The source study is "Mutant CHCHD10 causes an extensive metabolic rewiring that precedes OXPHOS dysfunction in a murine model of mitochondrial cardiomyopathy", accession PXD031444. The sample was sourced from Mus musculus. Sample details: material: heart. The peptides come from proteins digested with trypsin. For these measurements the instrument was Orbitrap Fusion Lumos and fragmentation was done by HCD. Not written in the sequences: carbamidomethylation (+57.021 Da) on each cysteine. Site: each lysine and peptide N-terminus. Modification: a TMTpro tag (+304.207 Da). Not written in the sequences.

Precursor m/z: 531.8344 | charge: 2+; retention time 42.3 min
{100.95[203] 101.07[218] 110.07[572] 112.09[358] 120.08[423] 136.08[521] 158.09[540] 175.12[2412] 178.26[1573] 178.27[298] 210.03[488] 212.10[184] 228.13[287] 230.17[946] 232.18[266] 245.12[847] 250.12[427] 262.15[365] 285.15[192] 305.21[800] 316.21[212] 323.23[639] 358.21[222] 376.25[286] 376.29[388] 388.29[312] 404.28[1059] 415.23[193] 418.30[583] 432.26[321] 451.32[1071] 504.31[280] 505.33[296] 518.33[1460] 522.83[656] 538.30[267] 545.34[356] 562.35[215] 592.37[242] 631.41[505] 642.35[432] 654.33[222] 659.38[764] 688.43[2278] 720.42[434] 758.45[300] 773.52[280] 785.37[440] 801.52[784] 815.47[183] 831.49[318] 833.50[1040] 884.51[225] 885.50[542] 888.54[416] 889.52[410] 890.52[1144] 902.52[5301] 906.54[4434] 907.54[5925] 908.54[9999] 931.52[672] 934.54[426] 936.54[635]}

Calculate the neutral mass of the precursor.
1061.654 Da; that is (m/z − 1.00728) times 2.

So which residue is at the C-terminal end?
R (arginine).

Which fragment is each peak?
[(175.12, "y1"), (688.43, "b4"), (518.33, "b2"), (404.28, "b1"), (245.12, "y2-NH3"), (305.21, "whole tag"), (801.52, "b5"), (659.38, "y6"), (522.83, "precursor-H2O++"), (158.09, "y1-NH3"), (631.41, "b3"), (642.35, "y6-NH3"), (888.54, "b6"), (376.29, "a1"), (262.15, "y2"), (112.09, "imm R-NH3"), (545.34, "y5"), (432.26, "y4"), (773.52, "a5"), (358.21, "y3-NH3"), (415.23, "y4-NH3"), (285.15, "internal NLG")]

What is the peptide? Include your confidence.
VNLGLSR [firm, 99%]

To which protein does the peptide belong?
Transmembrane protein 141 (Tmem141, A2AJB2), residues 2 to 8.

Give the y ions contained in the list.
y1, y2, y4, y5 and y6.

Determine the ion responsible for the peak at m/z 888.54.
The signal at m/z 888.54 is annotated b6: the first 6 residues (VNLGLS), charge 1+.